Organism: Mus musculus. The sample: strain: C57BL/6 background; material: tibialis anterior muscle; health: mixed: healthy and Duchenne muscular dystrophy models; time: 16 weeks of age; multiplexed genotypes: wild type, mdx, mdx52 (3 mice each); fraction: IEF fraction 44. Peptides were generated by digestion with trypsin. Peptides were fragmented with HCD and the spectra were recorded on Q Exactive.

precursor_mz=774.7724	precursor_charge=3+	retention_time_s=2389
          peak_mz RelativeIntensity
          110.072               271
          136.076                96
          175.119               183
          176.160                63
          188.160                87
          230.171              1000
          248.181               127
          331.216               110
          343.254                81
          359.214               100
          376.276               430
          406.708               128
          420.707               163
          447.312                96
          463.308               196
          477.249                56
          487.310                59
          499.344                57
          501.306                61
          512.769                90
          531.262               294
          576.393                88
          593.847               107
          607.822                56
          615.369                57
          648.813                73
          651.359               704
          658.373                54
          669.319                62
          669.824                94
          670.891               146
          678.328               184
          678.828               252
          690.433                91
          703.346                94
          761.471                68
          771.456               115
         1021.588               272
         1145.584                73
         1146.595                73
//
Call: [TMT6plex]-EGDLK[TMT6plex]ANDPYANLSK[TMT6plex] (99%)
Modified residues: a TMT 6/10/11-plex tag on the N-terminus, a TMT 6/10/11-plex tag on K5 and a TMT 6/10/11-plex tag on K15
Chemical formula: C94[13C]12H171N22[15N]3O32
Calculated mass: 2321.2836 Da
Precursor error: +5.1 ppm
Share of listed intensity explained: 57%
Backbone bonds with an ion: 10 of 14
Taxon: Mus musculus
Peak assignments: {"imm Y": 136.076, "cleaved tag": 230.171, "a1+": 331.216, "b1+": 359.214, "y1+": 376.276, "y2+": 463.308, "b5++": 501.306, "b3+": 531.262, "y3+": 576.393, "b7++": 593.847, "b8++": 651.359, "int. K[TMT6plex]AND": 658.373, "y4+": 690.433, "y5+": 761.471, "y7+": 1021.588}